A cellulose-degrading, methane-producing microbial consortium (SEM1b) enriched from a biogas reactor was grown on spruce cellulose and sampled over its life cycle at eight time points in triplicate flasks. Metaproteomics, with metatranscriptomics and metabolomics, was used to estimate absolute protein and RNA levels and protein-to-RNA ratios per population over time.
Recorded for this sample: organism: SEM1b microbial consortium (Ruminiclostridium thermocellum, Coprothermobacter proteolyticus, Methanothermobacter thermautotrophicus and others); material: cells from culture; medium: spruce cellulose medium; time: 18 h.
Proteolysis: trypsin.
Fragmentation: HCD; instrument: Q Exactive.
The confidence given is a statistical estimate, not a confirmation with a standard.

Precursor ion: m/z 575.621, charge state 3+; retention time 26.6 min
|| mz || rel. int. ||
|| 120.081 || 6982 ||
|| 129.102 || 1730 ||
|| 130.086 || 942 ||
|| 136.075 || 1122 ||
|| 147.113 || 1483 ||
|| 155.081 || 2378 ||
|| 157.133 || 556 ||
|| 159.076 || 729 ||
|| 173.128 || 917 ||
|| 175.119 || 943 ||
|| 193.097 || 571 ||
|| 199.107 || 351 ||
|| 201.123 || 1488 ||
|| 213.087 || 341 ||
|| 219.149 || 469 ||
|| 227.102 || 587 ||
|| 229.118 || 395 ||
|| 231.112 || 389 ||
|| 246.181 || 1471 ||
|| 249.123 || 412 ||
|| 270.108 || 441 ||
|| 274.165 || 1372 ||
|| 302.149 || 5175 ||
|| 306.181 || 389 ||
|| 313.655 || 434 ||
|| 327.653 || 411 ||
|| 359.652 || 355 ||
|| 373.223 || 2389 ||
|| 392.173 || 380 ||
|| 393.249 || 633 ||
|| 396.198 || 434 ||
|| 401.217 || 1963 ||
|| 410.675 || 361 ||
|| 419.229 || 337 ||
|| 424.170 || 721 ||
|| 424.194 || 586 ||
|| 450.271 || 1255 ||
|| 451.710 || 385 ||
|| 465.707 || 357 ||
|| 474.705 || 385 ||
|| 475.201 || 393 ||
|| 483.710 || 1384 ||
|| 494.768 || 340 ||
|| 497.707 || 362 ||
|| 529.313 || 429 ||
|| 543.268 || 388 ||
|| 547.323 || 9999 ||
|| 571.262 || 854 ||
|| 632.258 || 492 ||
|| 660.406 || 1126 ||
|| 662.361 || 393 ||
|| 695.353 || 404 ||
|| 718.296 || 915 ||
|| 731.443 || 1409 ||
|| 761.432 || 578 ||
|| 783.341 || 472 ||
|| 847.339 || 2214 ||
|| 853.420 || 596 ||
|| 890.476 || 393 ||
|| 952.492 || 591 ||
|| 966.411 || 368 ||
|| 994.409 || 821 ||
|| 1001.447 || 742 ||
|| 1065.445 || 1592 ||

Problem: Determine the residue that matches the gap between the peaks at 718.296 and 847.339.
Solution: Difference 129.043, in line with glutamate (E) (residue mass 129.043).

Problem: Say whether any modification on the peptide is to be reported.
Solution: Yes, it is modified: oxidation on M6.

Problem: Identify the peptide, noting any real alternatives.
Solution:
1. TGQHFM(+15.99)EFAIPGFVK: high, 99%

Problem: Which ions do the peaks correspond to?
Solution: y(1) 147.113, y(2) 246.181, y(3) 393.249, y(4) 450.271, y(5) 547.323, y(5)(2+) 274.165, y(6) 660.406, y(7) 731.443, b(2) 159.076, b(4) 424.194, b(5) 571.262, b(6) 718.296, b(6)(2+) 359.652, b(7) 847.339, b(7)(2+) 424.170, b(8) 994.409, b(8)(2+) 497.707, b(9) 1065.445, y(1)-H2O 129.102, y(1)-NH3 130.086, b(3)-NH3 270.108, b(7)-CH4SO 783.341, b(9)-CH4SO 1001.447, a(4) 396.198, a(5) 543.268, a(8) 966.411, internal PG 155.081, internal PGF 302.149, internal PGFV 401.217, Imm-F 120.081

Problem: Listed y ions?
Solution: y1, y2, y3, y4, y5, y6 and y7.